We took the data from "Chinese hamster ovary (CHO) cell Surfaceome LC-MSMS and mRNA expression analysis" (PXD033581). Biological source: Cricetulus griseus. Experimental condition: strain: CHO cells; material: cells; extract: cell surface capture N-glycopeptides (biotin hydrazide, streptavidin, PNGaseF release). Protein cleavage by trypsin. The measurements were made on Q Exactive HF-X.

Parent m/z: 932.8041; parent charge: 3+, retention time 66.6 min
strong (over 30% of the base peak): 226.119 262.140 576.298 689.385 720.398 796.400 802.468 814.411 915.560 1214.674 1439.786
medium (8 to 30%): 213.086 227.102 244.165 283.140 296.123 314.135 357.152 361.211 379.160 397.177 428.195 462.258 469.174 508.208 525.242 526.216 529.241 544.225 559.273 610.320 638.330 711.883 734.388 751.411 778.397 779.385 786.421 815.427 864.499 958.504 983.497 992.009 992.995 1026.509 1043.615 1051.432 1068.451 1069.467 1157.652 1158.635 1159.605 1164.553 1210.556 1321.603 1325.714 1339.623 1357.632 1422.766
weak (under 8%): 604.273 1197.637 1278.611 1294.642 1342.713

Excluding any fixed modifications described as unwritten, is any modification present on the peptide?
Yes, modified as follows: deamidation on N10.

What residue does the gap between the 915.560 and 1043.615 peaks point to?
For a gap of 128.055, the match is glutamine (Q), with residue mass 128.059.

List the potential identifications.
WSTATGPLPN[+0.9840]TTEPQGNQLLINTVDK
Chance of being right: 0.90

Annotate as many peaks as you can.
- y13++, 720.398
- y13, 1439.786
- y5, 576.298
- y7, 802.468
- y6, 689.385
- y11, 1214.674
- y8, 915.560
- internal-PQ, 226.119
- b8-H2O, 796.400
- y2, 262.140
- b8, 814.411
- internal-PN[+0.9840]TTE, 544.225
- b13, 1357.632
- internal-PN[+0.9840]T, 314.135
- y4, 462.258
- y18++, 992.009
- y13-NH3++, 711.883
- internal-PQGNQ, 525.242
- b13-H2O, 1339.623
- y13-NH3, 1422.766
- internal-PN[+0.9840], 213.086
- y18-NH3++, 983.497
- b3-H2O, 357.152
- y9, 1043.615
- a8, 786.421
- y10, 1157.652
- y3, 361.211
- y5-NH3, 559.273
- b5-H2O, 529.241
- b4-H2O, 428.195
- internal-PQGNQL, 638.330
- y12-NH3, 1325.714
- internal-PN[+0.9840]T-H2O, 296.123
- internal-EP, 227.102
- internal-PQG, 283.140
- b6, 604.273
- y11-NH3, 1197.637

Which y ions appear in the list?
y2, y3, y4, y5, y6, y7, y8, y9, y10, y11, y13 and y18.

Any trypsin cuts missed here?
None were missed.

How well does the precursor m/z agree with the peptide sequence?
m/z (calc) = 932.8065; error = -2.6 ppm.

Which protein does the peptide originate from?
Poliovirus receptor isoform X2 (LOC100774974, A0A9J7JY11), residues 282 to 307; number of other genes with the same peptide: 1.